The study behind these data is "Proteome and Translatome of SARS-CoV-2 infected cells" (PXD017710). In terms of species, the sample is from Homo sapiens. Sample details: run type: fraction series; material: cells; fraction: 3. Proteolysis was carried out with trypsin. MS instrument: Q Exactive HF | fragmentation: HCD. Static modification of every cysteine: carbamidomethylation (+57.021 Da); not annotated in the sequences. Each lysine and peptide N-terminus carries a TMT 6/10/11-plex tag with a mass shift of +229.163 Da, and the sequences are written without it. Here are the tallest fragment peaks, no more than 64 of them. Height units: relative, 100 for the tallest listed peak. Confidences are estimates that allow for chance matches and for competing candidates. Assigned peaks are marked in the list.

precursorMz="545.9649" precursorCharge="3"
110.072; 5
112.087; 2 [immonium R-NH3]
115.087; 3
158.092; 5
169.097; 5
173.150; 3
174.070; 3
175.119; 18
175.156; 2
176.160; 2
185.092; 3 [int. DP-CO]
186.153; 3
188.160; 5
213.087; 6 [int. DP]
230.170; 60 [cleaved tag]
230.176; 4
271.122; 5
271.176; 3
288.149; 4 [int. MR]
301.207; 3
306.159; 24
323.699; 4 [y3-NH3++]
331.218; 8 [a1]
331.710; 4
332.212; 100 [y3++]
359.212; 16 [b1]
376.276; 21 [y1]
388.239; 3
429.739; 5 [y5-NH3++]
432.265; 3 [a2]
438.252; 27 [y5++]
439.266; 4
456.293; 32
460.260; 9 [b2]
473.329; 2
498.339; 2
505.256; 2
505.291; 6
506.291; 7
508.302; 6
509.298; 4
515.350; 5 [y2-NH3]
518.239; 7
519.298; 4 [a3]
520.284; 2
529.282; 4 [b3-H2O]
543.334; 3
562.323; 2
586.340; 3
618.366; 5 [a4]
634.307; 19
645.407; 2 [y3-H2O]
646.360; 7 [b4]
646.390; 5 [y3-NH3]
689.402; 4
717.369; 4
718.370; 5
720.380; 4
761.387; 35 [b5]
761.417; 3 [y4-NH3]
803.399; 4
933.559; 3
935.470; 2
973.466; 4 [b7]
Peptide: ETSVDPDMRK [almost certain, 99%]
Theoretical neutral mass: 1634.8704 Da; Error: +1.5 ppm; Intensity explained: 60%; Protein match: Sepiapterin reductase (SPR, P35270); Organism: Homo sapiens; Stretches of unproven order: S3-V4, P6-D7, M8-R9